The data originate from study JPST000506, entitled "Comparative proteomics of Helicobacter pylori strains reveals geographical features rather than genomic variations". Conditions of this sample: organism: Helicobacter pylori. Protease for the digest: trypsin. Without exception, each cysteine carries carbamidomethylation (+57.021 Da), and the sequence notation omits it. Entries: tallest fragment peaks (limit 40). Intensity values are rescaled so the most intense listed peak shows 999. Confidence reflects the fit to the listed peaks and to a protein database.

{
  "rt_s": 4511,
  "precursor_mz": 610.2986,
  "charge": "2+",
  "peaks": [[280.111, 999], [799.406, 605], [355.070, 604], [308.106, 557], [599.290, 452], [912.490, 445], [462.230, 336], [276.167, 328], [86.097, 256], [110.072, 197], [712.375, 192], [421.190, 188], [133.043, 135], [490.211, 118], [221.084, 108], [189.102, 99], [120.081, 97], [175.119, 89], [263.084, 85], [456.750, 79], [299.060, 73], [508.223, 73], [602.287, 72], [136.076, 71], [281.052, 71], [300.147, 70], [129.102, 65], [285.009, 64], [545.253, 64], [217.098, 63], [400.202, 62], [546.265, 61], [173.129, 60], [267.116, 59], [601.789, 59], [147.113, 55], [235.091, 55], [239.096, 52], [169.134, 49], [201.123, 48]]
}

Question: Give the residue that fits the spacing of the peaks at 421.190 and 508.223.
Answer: The gap is 87.033, which matches serine (S), residue mass 87.032.

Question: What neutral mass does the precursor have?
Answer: Mass (neutral) 1218.583 Da, computed as (m/z − 1.00728) × 2.

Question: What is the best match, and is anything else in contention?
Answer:
  CFLSLHGETR | 99%

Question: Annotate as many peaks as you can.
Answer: 86.097 [imm L/I], 110.072 [imm H], 120.081 [imm F], 133.043 [a1], 173.129 [int LS-CO], 175.119 [y1], 201.123 [int LS], 276.167 [y2], 280.111 [a2], 300.147 [y5++], 308.106 [b2], 421.190 [b3], 456.750 [y8++], 462.230 [y4], 490.211 [b4-H2O], 508.223 [b4], 599.290 [y5], 601.789 [prec-NH3++], 602.287 [prec-NH3++ isotope], 712.375 [y6], 799.406 [y7], 912.490 [y8]

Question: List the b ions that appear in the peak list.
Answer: b2, b3 and b4.